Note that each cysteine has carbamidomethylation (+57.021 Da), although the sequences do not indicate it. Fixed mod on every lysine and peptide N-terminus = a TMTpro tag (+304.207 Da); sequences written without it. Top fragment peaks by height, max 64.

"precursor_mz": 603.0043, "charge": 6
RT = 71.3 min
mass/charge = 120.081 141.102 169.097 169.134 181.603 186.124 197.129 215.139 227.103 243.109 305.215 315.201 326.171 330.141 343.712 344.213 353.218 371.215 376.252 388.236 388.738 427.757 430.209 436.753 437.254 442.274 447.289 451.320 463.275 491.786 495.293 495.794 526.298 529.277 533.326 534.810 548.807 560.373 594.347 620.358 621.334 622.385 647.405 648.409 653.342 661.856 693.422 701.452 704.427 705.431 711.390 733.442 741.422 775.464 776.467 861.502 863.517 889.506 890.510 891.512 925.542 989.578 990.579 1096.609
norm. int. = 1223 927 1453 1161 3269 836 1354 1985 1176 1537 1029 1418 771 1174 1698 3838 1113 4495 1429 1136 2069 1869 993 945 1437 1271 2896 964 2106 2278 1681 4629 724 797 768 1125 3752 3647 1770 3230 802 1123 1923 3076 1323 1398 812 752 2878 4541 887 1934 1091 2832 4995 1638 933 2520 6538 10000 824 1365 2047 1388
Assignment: HIADLAGNPEVILPVPAFNVIN(-nh3)GGSHAGNK
Reliability: doubtful, 30%
Runners-up: HIADLAGNPEVILPVPAFN(-nh3)VINGGSHAGNK (doubtful, 5%)
Positional isomers that this scan does not fully resolve.
Measured neutral mass: 3611.982 Da
Peak annotations for the leading candidate: [(120.081, "imm F"), (243.109, "internal-AGN"), (305.215, "tag ion"), (326.171, "internal-PEV"), (371.215, "b4++"), (427.757, "b5++"), (430.209, "internal-PAFN"), (442.274, "b1"), (451.320, "y1"), (463.275, "b6++"), (491.786, "b7++"), (529.277, "internal-PAFNV"), (548.807, "b8++"), (621.334, "y10++"), (622.385, "y3"), (653.342, "b10-NH3++"), (661.856, "b10++"), (693.422, "y4"), (711.390, "b11++"), (741.422, "b4"), (925.542, "b6"), (1096.609, "b8")]

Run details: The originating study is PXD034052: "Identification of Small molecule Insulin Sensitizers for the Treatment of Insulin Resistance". The material is from Mus musculus. The sample: multiplex: pooled TMTpro-16plex channels of mixed experimental conditions. Proteolysis: trypsin. Mass spectrometer Orbitrap Eclipse, fragmentation HCD.